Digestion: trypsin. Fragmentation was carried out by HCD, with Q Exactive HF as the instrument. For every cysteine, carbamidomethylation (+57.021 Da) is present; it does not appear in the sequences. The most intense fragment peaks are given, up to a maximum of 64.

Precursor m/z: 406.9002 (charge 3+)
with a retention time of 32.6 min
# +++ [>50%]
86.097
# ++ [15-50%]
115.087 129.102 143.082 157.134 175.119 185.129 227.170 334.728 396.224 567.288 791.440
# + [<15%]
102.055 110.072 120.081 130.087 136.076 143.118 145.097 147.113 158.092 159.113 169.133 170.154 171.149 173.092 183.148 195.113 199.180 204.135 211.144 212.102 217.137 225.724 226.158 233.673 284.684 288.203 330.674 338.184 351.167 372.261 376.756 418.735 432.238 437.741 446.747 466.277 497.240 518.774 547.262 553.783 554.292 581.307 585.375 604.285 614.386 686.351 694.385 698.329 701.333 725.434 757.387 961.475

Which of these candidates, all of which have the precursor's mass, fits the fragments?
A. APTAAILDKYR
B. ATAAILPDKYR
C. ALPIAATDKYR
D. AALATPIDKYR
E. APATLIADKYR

Option: D; peptide: AALATPIDKYR. How many b and y ions match? 5 for A, 7 for B, 5 for C, 9 for D and 4 for E.

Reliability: 0.99
Fragment ions: 86.097: imm L/I, 115.087: a2, 136.076: imm Y, 143.082: b2, 145.097: internal-AT-CO, 157.134: internal-AL-CO, 158.092: y1-NH3, 173.092: internal-AT, 175.119: y1, 183.148: internal-PI-CO, 185.129: internal-AL, 211.144: internal-PI, 338.184: y2, 396.224: y6^2, 437.741: y7-H2O^2, 446.747: y7^2, 466.277: y3, 581.307: y4, 694.385: y5, 791.440: y6